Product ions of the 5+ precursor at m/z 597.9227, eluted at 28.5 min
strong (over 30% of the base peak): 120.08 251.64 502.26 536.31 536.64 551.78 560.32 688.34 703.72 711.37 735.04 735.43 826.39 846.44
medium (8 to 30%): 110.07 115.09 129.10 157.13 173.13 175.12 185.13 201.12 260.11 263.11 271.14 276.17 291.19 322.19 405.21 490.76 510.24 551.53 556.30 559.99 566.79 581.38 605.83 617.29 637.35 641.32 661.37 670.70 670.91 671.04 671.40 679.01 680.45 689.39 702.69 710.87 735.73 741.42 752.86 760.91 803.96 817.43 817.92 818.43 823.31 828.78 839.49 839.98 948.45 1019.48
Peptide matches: {"SLLHTLAENHDFKRPHIVIFDPETR": "90%"}
Mods: none
Molecular formula: C135H209N39O38
Mass error: +5.0 ppm
Explained intensity: 33%
Bond coverage: 10 of 24
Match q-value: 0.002
Organism: Nitratidesulfovibrio vulgaris
Neutral mass: 2984.577 Da
Annotated peaks:
175.12	y1
276.17	y2
405.21	y3
502.26	y4
251.64	y4 2+
617.29	y5
536.64	y13 3+
201.12	b2
670.70	b17 3+
703.72	b18 3+
741.42	b19 3+
828.78	b21 3+
173.13	a2
110.07	Imm-H
120.08	Imm-F

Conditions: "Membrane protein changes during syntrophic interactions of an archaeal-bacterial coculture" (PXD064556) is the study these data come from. The study covers Nitratidesulfovibrio vulgaris str. Hildenborough and Methanococcus maripaludis S2. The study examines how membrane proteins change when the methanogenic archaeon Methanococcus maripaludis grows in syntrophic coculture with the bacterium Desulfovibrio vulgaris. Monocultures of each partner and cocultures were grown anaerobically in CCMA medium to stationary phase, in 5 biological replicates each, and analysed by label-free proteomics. Recorded for this sample: material: whole cells; medium: CCMA medium, anaerobic, 37 °C; time: stationary phase. The digesting enzyme was trypsin. Spectra were acquired by HCD fragmentation; the instrument was Orbitrap Exploris 480.